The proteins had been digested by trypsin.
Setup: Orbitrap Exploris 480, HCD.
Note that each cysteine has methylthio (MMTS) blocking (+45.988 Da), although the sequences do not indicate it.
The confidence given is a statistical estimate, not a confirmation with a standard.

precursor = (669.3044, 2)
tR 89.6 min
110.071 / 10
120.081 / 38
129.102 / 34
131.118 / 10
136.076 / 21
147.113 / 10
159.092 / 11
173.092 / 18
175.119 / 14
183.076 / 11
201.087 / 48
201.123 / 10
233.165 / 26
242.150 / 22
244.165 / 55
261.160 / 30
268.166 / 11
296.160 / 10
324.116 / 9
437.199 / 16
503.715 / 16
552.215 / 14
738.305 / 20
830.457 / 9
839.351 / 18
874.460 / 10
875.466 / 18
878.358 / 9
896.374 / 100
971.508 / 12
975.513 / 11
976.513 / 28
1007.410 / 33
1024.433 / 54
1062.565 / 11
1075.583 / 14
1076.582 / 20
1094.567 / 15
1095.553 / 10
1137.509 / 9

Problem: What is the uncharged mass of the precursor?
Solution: Result 1336.594 Da; calc: (m/z − 1.00728) × 2.

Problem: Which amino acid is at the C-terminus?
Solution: Arginine, R.

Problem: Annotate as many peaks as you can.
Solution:
y1 +R 175.119
y2 +C 324.116
y3 +L 437.199
y5 +WD 738.305
y6 +T 839.351
y7 +G 896.374
y8 +Q 1024.433
y9 +I 1137.509
b2 +EA 201.087
y7-H2O 878.358
y8-NH3 1007.410
y8-H2O++ 503.715
b2-H2O 183.076
b3-H2O 296.160
a2 173.092
int(IQ) 242.150
W immonium 159.092

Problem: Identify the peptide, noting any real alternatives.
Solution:
#1 EAIQGTWDLCR [confident, 99%]

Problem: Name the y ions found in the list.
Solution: y1, y2, y3, y5, y6, y7, y8 and y9.

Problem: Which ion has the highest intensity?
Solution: Ion y7 is the peak at m/z 896.374: the last 7 residues (GTWDLCR), charge 1+.

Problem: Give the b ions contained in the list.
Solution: b2.

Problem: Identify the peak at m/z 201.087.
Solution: At m/z 201.087 the ion is b2, which denotes the first 2 residues (EA), charge 1+.